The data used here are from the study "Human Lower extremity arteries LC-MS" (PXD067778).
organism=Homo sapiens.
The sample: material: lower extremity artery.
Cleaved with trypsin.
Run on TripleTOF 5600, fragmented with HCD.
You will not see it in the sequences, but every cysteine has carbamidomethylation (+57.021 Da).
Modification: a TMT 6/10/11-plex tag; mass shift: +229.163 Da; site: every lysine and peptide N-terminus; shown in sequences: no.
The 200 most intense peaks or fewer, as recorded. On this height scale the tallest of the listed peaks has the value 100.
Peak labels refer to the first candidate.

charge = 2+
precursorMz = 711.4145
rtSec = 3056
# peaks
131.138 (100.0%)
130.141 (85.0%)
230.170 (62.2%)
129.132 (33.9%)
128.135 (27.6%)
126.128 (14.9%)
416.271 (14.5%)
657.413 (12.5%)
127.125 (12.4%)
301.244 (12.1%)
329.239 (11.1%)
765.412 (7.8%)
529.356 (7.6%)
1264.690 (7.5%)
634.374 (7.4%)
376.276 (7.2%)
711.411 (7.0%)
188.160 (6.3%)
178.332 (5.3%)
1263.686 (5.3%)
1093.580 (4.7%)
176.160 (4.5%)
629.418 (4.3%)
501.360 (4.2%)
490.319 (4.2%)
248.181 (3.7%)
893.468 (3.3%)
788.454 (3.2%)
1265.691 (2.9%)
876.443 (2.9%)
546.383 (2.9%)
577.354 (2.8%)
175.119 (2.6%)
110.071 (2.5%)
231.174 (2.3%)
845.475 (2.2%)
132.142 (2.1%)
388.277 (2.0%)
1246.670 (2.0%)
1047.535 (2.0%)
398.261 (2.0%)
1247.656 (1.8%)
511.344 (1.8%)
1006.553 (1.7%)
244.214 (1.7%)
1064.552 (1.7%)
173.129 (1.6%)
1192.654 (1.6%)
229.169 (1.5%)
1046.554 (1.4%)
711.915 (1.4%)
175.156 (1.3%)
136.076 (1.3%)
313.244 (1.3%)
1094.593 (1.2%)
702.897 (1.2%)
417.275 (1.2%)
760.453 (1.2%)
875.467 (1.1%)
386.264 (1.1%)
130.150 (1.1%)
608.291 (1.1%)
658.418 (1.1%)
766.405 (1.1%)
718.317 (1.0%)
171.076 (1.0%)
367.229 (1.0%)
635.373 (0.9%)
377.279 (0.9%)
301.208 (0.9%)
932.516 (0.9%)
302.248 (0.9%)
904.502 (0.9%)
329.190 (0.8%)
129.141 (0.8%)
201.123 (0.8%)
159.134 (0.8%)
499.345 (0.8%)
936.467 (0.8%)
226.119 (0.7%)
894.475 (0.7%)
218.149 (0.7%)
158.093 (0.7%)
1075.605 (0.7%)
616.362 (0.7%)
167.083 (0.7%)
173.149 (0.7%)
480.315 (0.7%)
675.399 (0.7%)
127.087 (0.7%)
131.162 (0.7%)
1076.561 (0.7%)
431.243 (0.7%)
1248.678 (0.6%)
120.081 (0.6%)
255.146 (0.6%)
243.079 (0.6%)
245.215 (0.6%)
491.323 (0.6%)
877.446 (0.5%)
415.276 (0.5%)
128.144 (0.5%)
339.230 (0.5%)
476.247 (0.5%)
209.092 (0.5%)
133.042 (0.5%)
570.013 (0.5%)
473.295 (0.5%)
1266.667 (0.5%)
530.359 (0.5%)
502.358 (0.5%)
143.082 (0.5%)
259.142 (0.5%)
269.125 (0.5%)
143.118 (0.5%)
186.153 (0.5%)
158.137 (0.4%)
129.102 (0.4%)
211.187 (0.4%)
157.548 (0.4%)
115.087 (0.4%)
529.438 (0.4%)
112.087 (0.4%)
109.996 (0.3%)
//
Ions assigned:
126.13	tag reporter
127.13	tag reporter
128.14	tag reporter
129.13	tag reporter
129.14	tag reporter
130.14	tag reporter
131.14	tag reporter
132.14	tag reporter isotope
173.13	internal-SL-28
201.12	internal-SL
230.17	whole tag
231.17	whole tag isotope
301.24	a1
302.25	a1 isotope
329.24	b1
376.28	y1
377.28	y1 isotope
388.28	a2
398.26	b2-18
416.27	b2
417.28	b2 isotope
473.30	y2-17
490.32	y2
491.32	y2 isotope
501.36	a3
511.34	b3-18
529.36	b3
530.36	b3 isotope
577.35	y3
616.36	y4-18
629.42	a4
634.37	y4
635.37	y4 isotope
657.41	b4
658.42	b4 isotope
702.90	precursor-17^2
711.41	precursor^2
711.92	precursor^2 isotope
765.41	y5
788.45	b5
845.48	b6
875.47	y6-18
876.44	y6-17
877.45	y6-17 isotope
893.47	y6
894.48	y6 isotope
932.52	b7
1006.55	y7
1046.55	b8
1076.56	y8-17
1093.58	y8
1094.59	y8 isotope
Proposed sequence: VSLQMGSNK (confident)
Mods: only the fixed ones | Molecular formula: C55[13C]8H110N14[15N]2O18S | Precursor mass error: +2.2 ppm | Explained intensity: 84% | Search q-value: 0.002 | Source protein: Calponin-1 (CNN1, P51911) | Organism: Homo sapiens | Neutral mass: 1420.814 Da | Termini: one end was not made by the enzyme | Residues the ladder does not order: none